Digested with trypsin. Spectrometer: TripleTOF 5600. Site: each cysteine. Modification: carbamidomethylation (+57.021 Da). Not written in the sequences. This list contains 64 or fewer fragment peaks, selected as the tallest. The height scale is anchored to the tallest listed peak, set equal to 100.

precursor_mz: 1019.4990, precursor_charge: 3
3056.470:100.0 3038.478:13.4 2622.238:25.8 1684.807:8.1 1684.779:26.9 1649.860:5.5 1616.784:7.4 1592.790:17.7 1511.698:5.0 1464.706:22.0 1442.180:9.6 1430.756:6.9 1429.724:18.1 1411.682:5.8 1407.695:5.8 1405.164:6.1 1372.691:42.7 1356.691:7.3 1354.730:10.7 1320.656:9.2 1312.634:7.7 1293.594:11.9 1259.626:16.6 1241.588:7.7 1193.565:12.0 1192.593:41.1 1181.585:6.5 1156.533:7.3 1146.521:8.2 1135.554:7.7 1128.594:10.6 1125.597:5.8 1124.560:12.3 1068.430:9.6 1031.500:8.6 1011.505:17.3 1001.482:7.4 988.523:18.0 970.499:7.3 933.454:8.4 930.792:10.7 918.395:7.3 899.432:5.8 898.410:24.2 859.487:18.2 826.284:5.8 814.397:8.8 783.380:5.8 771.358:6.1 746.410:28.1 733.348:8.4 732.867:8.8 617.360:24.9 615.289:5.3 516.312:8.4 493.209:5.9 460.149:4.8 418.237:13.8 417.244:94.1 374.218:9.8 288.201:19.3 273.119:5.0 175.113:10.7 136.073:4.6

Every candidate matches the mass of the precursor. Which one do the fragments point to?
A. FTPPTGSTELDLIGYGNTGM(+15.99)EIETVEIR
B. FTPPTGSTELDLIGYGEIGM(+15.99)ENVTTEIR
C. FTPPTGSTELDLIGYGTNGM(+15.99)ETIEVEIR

Option: A; peptide: FTPPTGSTELDLIGYGNTGM(+15.99)EIETVEIR. Totals of matched b and y ions: 21 for A, 14 for B and 19 for C.

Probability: 99%
Fragment assignments:
imm. Y 136.073
GNT internal 273.119
y2 288.201
y3 417.244
y4 516.312
y5 617.360
y13++ 732.867
y6 746.410
b8-H2O 771.358
y14++ 814.397
y7 859.487
y16++ 899.432
y8 988.523
b10 1031.500
y10-CH4SO 1128.594
y9 1135.554
b11 1146.521
y10 1192.593
b12-H2O 1241.588
b12 1259.626
b13 1372.691
y12 1407.695
b14-H2O 1411.682
b14 1429.724
y13 1464.706
b15 1592.790
y15 1684.779
b25-H2O 2622.238
parent 3056.470